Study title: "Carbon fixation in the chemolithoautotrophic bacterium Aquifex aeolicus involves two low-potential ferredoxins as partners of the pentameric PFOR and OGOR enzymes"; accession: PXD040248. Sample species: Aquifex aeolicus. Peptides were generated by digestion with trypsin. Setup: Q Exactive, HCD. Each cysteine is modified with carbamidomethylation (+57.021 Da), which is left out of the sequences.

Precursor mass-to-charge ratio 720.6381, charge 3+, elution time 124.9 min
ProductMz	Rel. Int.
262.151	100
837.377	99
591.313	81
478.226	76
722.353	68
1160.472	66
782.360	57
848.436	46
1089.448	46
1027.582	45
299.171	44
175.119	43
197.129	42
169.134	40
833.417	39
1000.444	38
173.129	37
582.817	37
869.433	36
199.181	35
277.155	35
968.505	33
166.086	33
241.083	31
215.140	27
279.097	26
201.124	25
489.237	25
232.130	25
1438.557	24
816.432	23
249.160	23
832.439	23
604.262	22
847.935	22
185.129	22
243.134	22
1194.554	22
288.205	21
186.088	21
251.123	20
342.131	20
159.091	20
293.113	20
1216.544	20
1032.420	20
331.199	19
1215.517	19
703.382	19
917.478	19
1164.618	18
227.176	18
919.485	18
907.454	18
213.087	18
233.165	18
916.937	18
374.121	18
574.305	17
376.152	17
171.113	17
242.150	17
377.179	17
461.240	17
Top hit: GMIEHGN(deam)YEGAYDMLTDSR
P(correct): 0.80
Precursor neutral mass: 2158.892 Da
Fragment assignments: 262.151 [y2], 837.377 [y7], 591.313 [y5], 478.226 [y4], 722.353 [y6], 1160.472 [b11], 1089.448 [b10], 175.119 [y1], 1000.444 [y8], 1438.557 [b13], 1032.420 [b9], 377.179 [y3]